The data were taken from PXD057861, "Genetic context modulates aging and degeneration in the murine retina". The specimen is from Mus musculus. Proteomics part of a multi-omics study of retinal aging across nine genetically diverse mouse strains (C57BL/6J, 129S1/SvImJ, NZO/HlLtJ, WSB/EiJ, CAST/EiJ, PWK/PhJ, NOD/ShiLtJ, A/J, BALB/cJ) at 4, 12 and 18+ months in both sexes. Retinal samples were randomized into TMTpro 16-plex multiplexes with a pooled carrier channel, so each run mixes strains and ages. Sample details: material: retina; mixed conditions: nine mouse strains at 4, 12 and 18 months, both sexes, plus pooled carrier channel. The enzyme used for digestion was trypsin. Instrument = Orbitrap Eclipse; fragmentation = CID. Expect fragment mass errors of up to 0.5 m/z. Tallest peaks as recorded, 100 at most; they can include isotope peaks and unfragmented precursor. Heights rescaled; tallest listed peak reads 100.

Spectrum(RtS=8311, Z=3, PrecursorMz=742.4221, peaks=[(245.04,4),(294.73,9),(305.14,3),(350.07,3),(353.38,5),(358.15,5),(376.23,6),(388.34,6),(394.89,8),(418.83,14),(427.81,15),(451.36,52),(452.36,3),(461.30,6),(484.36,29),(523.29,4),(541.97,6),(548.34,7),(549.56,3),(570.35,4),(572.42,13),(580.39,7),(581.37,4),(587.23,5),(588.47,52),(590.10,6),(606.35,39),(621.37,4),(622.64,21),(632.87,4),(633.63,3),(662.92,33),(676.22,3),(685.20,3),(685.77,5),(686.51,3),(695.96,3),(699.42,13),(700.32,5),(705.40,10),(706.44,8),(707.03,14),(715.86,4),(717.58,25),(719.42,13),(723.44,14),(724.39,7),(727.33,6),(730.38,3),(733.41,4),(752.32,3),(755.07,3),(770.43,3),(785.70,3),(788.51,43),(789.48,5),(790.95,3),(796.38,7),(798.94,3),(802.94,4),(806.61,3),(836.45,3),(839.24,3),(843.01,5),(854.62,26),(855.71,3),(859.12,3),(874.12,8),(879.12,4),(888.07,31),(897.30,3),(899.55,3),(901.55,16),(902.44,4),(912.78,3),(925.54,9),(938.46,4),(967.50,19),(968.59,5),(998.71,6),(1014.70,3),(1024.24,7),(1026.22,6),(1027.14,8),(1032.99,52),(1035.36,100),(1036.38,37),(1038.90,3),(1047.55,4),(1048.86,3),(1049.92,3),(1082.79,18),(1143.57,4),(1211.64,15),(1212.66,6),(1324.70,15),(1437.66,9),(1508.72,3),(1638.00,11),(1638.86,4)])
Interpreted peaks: y1 +K[TMTpro] (451.36); y2 +H (588.47); y2^2 (294.73); y3 +E (717.58); y4 +A (788.51); y4^2 (394.89); y5 +L (901.55); y6 +L (1014.70); y7 +E (1143.57); y7^2 (572.42); y9^2 +LD (686.51); y13^2 (925.54); b1 +[TMTpro]-A (376.23); b2 +F (523.29); b3 +V (622.64); b4 +T (723.44); b5 +M (854.62); b5^2 (427.81); b6 +L (967.50); b6^2 (484.36); b7 +D (1082.79); b7^2 (541.97); b8 +E (1211.64); b8^2 (606.35); b9 +L (1324.70); b9^2 (662.92); b10 +L (1437.66); b10^2 (719.42); b11^2 +A (755.07); b12 +E (1638.00); b13^2 +H (888.07); y3-18 (699.42); b4-18 (705.40); y1+i (452.36); y3-18+i (700.32); b4+i (724.39); y4+i (789.48); b5+i (855.71); y5+i (902.44); b6+i (968.59); b8+i (1212.66); b12+i (1638.86)
Candidate: [TMTpro]-AFVTMLDELLAEHK[TMTpro]
Confidence: 99%
Modified residues: a TMTpro tag on the N-terminus and a TMTpro tag on K14
Elemental formula: C89[13C]14H167N19[15N]4O28S
Theoretical neutral mass: 2224.2423 Da
Precursor mass error: +1.0 ppm
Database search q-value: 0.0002
Protein match: Cytochrome P450 (Cyp2d22, Q9JKY7)
Residues: 249-262
Neutral mass: 2224.244 Da